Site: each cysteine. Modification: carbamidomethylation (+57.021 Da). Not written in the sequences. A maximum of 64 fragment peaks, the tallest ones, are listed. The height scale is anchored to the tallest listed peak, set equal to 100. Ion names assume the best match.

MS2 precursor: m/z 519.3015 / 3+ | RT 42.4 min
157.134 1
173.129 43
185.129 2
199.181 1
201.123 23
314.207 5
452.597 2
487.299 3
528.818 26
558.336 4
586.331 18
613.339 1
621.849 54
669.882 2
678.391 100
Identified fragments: 487.299 [y4] | 558.336 [y5] | 528.818 [y9++] | 586.331 [y10++] | 621.849 [y11++] | 678.391 [y12++] | 452.597 [y12+++] | 201.123 [b2] | 314.207 [b3] | 613.339 [y11-NH3++] | 669.882 [y12-NH3++] | 173.129 [a2] | 157.134 [internal LA-CO] | 185.129 [internal LA]
Peptide matches: {"SLLADTRQLAAQLR": "fairly high"}
PTMs: none
Chemical formula: C66H118N22O21
Monoisotopic mass: 1554.8842 Da
Matched intensity: 100%
Bonds covered: 6 of 13
Measured neutral mass: 1554.883 Da
Order taken from the database: S1-L2, T6-L9, A11-R14

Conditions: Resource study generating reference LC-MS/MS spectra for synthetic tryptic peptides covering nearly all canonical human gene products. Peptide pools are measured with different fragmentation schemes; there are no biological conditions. The sample: run type: standard. For these spectra the fragmentation method was HCD. These are synthetic peptides, not a digest.